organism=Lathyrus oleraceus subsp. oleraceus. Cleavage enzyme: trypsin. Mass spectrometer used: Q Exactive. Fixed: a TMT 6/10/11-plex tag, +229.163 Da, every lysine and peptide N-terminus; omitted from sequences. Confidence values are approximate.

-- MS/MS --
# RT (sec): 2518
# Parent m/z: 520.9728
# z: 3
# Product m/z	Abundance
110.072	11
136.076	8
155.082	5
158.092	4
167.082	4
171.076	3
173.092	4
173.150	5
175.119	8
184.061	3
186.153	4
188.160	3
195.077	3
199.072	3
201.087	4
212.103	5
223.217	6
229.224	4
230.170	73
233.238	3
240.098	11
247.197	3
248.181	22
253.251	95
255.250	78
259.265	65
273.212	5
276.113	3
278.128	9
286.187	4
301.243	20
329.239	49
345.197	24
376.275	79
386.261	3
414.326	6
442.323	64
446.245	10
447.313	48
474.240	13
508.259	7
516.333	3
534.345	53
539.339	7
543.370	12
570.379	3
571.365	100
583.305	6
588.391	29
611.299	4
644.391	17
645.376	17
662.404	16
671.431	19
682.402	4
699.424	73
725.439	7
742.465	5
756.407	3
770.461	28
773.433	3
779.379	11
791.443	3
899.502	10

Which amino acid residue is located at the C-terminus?
Lysine [K].

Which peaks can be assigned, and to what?
376.275 y1+ +K, 447.313 y2+ +A, 534.345 y3+ +S, 662.404 y4+ +Q, 791.443 y5+ +E, 329.239 b1+ +V, 442.323 b2+ +L, 571.365 b3+ +E, 699.424 b4+ +Q, 770.461 b5+ +A, 899.502 b6+ +E, 516.333 y3-H2O+, 644.391 y4-H2O+, 645.376 y4-NH3+, 773.433 y5-H2O+, 682.402 b4-NH3+, 301.243 a1+, 414.326 a2+, 543.370 a3+, 671.431 a4+, 742.465 a5+, 173.092 AE-CO internal, 201.087 AE internal, 230.170 intact tag

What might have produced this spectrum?
VLEQAEQSAK (prob. 0.99)

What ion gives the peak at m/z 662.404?
The peak at m/z 662.404 is the ion y4+, which here means the last 4 residues (QSAK), charge 1+.

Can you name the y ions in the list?
y1, y2, y3, y4 and y5.

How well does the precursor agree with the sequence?
Taking 520.9714 as the calculated m/z, the error equals +2.6 ppm.

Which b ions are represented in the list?
b1, b2, b3, b4, b5 and b6.